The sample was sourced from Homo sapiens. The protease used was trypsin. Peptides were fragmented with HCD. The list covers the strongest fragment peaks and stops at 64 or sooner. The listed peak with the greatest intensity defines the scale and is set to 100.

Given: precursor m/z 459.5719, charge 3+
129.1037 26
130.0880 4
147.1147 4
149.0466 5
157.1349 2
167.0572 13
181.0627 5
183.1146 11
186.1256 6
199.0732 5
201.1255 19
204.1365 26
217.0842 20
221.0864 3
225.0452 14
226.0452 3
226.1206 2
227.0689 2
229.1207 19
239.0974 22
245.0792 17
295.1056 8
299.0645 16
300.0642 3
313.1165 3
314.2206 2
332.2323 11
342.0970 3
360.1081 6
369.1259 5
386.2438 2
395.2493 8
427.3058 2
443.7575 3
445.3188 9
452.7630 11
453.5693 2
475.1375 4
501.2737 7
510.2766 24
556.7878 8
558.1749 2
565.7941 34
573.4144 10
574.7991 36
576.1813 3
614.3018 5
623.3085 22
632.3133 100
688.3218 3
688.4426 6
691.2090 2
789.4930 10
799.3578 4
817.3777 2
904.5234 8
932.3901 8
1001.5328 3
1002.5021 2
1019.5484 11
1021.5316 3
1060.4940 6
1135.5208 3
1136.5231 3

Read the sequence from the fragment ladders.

A neutral mass of 1375.694 Da follows from the precursor at m/z 459.5719 with charge 3+.

Reading from the C-terminal end, the y series starts at water plus a proton (19.018):
y1 147.1147: +128.0969 = K
y2 204.1365: +57.0218 = G
y3 332.2323: +128.0958 = K
y4 445.3188: +113.0865 = L/I
y5 573.4144: +128.0956 = K
y6 688.4426: +115.0282 = D
y7 789.4930: +101.0504 = T
y8 904.5234: +115.0304 = D
y9 1019.5484: +115.0250 = D
Last y ion to MH+: 357.15 = an unassigned stretch

b ladder, starting at 1.007 for a proton, read from the N-terminus:
b2 229.1207: +228.1134 = possibly D + L/I, or E + V (order not shown)
b(n) 932.3901: +703.2694 = an unassigned stretch

b 229.1207 plus y 1019.5484 differs from the neutral mass plus two protons by 129.04 = E

Partial sequence: [228.1134]EDDTDKLKGK. L is written for L/I.

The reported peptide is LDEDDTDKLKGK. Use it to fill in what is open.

228.1134 = LD (calculated 228.111)
Total: 1375.683 Da calculated, 1375.694 Da from the precursor.

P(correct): 99%
Marked peaks: [(129.1037, "y1-H2O"), (130.0880, "y1-NH3"), (147.1147, "y1"), (186.1256, "y2-H2O"), (199.0732, "int. DT-H2O"), (201.1255, "a2"), (204.1365, "y2"), (217.0842, "int. DT"), (227.0689, "int. DE-H2O"), (229.1207, "b2"), (245.0792, "int. DE"), (314.2206, "y3-H2O"), (332.2323, "y3"), (342.0970, "int. DED-H2O"), (360.1081, "int. DED"), (386.2438, "y7-H2O 2+"), (395.2493, "y7 2+"), (427.3058, "y4-H2O"), (443.7575, "y8-H2O 2+"), (445.3188, "y4"), (452.7630, "y8 2+"), (453.5693, "precursor-H2O 3+"), (475.1375, "int. DEDD"), (501.2737, "y9-H2O 2+"), (510.2766, "y9 2+"), (565.7941, "y10-H2O 2+"), (573.4144, "y5"), (574.7991, "y10 2+"), (623.3085, "y11-H2O 2+"), (632.3133, "y11 2+"), (688.4426, "y6"), (789.4930, "y7"), (904.5234, "y8"), (932.3901, "b8"), (1001.5328, "y9-H2O"), (1019.5484, "y9")]